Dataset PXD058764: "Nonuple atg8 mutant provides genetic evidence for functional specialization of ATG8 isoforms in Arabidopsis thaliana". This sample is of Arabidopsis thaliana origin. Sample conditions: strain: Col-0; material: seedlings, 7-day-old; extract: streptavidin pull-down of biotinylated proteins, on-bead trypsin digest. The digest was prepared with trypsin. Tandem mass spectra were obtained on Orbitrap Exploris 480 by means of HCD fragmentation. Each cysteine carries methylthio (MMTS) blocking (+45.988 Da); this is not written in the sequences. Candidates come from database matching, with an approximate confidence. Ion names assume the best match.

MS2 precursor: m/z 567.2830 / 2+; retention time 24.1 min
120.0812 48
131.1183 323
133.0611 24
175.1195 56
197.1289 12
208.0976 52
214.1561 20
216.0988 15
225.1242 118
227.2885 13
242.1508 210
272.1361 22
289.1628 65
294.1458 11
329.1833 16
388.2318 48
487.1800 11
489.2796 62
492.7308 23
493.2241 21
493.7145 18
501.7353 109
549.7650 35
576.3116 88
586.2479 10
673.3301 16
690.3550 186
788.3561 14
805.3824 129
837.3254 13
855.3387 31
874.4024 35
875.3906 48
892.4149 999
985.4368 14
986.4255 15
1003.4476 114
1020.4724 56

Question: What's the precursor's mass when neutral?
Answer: Taking the proton mass 1.00728 off the m/z and then multiplying by 2 gives 1132.551 Da.

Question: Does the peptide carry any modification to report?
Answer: The answer is no.

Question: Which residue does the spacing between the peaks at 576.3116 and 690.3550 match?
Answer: The interval measures 114.0434 and matches asparagine (N), residue mass 114.0429.

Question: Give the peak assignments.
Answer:
175.1195,y1+
214.1561,a2+
216.0988,int QS
225.1242,b2-NH3+
242.1508,b2+
272.1361,y2-NH3+
289.1628,y2+
329.1833,b3+
388.2318,y3+
489.2796,y4+
501.7353,y9-H2O++
576.3116,y5+
673.3301,y6-NH3+
690.3550,y6+
788.3561,y7-NH3+
805.3824,y7+
874.4024,y8-H2O+
875.3906,y8-NH3+
892.4149,y8+
1003.4476,y9-NH3+
1020.4724,y9+

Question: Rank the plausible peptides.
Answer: LQSDNSTVNR (99%)